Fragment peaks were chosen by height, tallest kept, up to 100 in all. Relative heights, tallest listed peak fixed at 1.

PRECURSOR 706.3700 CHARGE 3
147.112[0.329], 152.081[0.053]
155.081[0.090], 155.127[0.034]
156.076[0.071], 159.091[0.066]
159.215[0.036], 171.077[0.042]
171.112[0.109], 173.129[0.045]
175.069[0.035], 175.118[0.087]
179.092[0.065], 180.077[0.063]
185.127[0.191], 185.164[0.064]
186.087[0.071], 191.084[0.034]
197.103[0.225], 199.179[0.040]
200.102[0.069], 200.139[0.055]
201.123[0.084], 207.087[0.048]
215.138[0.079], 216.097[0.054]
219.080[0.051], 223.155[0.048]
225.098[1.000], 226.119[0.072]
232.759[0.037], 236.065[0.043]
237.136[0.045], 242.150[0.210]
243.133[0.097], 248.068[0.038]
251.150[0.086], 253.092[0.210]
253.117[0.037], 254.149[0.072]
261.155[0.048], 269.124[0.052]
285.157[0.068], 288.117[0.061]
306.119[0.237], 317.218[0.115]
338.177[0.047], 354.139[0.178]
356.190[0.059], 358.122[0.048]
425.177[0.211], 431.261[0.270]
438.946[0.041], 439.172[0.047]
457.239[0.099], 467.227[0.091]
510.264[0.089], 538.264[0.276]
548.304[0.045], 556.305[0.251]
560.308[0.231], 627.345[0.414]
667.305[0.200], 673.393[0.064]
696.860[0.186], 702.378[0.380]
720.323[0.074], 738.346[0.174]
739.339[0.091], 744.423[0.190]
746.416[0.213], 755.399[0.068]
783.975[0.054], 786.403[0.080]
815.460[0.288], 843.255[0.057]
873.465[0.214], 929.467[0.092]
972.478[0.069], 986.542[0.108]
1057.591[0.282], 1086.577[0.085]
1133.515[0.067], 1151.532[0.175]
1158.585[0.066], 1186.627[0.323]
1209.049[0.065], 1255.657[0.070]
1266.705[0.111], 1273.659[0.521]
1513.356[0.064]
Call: AAHLWKHSEALEALENGIK - strong
Modifications: none | Calculated monoisotopic mass: 2116.1065 Da | Precursor error: -8.7 ppm | Cleavages seen: 12 of 18 | Species: Homo sapiens | Measured neutral mass: 2116.088 Da | Order taken from the database: A1-H7
Annotated peaks:
* 147.112 = y(1) +K
* 317.218 = y(3) +GI
* 431.261 = y(4) +N
* 560.308 = y(5) +E
* 673.393 = y(6) +L
* 744.423 = y(7) +A
* 873.465 = y(8) +E
* 986.542 = y(9) +L
* 1057.591 = y(10) +A
* 1186.627 = y(11) +E
* 1273.659 = y(12) +S
* 929.467 = b(17)²⁺
* 1255.657 = y(12)-H2O
* 696.860 = y(13)-H2O²⁺
* 457.239 = b(8)-H2O²⁺
* 285.157 = internal NGI
* 288.117 = internal SEA
* 354.139 = internal HSE
* 425.177 = internal HSEA
* 159.091 = W immonium

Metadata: The sample analysed here came from Homo sapiens. Sample conditions: method: SILAC spike-in standard, Q Exactive LC-MS/MS. Fragmentation was done with HCD.